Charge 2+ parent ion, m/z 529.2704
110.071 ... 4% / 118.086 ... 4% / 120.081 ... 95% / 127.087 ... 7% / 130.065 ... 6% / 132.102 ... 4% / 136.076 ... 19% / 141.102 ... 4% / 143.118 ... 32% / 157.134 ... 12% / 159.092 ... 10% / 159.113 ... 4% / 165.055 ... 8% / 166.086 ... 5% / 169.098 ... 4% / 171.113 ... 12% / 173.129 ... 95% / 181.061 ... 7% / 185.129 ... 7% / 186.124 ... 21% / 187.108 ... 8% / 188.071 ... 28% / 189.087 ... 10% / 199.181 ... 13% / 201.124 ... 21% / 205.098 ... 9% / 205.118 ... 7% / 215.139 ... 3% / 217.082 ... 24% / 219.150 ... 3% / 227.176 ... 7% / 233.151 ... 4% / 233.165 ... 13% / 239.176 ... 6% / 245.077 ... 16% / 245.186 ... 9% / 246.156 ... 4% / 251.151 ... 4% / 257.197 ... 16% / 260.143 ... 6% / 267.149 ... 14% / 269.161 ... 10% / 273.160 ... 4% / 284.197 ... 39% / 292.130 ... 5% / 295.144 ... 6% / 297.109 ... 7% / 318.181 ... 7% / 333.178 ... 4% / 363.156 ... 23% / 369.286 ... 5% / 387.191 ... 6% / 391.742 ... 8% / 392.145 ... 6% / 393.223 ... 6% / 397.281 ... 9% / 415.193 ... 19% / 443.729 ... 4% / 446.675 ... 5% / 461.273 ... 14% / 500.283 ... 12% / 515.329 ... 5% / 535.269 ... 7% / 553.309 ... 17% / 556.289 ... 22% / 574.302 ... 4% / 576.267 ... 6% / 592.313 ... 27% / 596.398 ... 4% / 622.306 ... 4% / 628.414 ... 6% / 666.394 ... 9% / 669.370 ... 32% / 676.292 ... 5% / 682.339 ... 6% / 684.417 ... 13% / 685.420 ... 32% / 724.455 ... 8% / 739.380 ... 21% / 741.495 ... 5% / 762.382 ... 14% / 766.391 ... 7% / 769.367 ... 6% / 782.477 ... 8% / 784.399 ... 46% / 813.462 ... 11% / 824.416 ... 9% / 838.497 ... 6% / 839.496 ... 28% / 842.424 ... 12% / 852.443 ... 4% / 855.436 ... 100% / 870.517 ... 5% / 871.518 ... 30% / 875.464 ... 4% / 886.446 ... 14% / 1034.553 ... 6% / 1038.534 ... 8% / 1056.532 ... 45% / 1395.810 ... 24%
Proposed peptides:
1) DEFLGQVHL [good]
Molecular formula: C48H72N12O15; Theoretical neutral mass: 1056.5240 Da; Matched intensity: 14%; Bonds covered: 5 of 8; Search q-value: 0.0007; Protein match: Calpain-5 (CAPN5, O15484); Position in protein: 589-597; Neutral mass: 1056.526 Da; Residues whose order the peaks leave open: D1-E2, G5-V7
Fragment annotation: 110.071 -> immonium H; 120.081 -> immonium F; 132.102 -> y1; 217.082 -> a2; 245.077 -> b2; 251.151 -> y2-H2O; 269.161 -> y2; 392.145 -> b3; 553.309 -> y5; 666.394 -> y6; 813.462 -> y7

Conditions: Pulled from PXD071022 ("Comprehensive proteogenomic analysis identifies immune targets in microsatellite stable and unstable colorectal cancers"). The material is from Homo sapiens. Conditions of this sample: material: primary tumor tissue (large intestine); clinical group: colorectal adenocarcinoma; extract: HLA class I peptides (W6/32 immunoprecipitation). The peptides were analyzed without enzymatic digestion. Mass spectrometer: Orbitrap Ascend.